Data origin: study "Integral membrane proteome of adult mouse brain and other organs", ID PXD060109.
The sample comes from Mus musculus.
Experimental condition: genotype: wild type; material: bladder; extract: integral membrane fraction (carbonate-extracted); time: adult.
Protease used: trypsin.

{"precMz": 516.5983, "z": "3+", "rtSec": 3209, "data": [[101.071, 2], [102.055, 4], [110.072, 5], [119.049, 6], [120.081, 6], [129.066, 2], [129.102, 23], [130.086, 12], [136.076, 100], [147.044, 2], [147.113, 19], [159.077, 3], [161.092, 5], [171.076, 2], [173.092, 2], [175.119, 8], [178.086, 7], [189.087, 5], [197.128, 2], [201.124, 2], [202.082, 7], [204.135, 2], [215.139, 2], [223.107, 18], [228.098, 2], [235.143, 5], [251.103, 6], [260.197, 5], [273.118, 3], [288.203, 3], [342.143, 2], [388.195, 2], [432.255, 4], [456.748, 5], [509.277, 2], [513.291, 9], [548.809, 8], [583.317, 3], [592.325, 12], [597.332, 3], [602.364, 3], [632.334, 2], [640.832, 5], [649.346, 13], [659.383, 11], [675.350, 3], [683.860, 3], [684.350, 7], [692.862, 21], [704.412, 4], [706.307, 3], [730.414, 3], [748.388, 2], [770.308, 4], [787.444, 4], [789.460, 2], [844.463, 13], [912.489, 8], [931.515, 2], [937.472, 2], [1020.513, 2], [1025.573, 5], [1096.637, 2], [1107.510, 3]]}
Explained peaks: 147.11 y1 +K, 260.20 y2 +I, 912.49 y8, 456.75 y8^2, 1025.57 y9 +L, 513.29 y9^2, 548.81 y10^2 +A, 592.33 y11^2 +S, 649.35 y12^2 +N, 692.86 y13^2 +S, 251.10 b2 +YS, 129.10 y1-18, 130.09 y1-17, 583.32 y11-18^2, 640.83 y12-17^2, 683.86 y13-18^2, 684.35 y13-17^2, 223.11 a2, 159.08 SA internal, 161.09 ST-28 internal, 171.08 ST-18 internal, 189.09 ST internal, 197.13 TI-18 internal, 202.08 SN internal, 215.14 TI internal, 273.12 NSA internal, 110.07 imm(H), 136.08 imm(Y)
Candidates:
- YSNSALGH[Carbamidomethyl]VNSTIK, 70%